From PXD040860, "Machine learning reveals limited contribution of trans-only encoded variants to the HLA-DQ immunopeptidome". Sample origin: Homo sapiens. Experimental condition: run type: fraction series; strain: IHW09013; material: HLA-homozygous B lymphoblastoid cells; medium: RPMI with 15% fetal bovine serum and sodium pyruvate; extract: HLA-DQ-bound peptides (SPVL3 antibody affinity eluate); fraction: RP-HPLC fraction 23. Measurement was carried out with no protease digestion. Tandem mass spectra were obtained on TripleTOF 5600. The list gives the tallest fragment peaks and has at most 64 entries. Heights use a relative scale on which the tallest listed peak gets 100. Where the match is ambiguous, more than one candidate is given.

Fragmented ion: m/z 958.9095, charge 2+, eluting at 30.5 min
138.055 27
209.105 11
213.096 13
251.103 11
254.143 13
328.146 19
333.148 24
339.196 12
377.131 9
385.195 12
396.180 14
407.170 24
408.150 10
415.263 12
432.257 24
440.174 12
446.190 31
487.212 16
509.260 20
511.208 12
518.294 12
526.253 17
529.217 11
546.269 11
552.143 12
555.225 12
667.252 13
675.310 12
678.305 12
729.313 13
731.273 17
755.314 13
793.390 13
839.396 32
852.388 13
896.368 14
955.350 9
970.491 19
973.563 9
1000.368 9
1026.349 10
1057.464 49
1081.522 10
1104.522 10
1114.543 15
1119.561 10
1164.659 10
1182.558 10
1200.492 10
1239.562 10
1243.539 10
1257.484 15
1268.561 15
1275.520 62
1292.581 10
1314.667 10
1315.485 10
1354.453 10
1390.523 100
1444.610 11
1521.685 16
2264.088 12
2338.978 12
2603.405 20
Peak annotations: {"432.26": "y4+", "839.40": "y7+", "1057.46": "y9+", "1275.52": "y11+", "1390.52": "y12+", "1257.48": "y11-H2O+", "396.18": "b4-H2O+"}
Peptide: EGLNLDDCSMYEDISRG
Match probability: 90%
Modified residues: none
Error: +6.1 ppm
Bond coverage: 5 of 16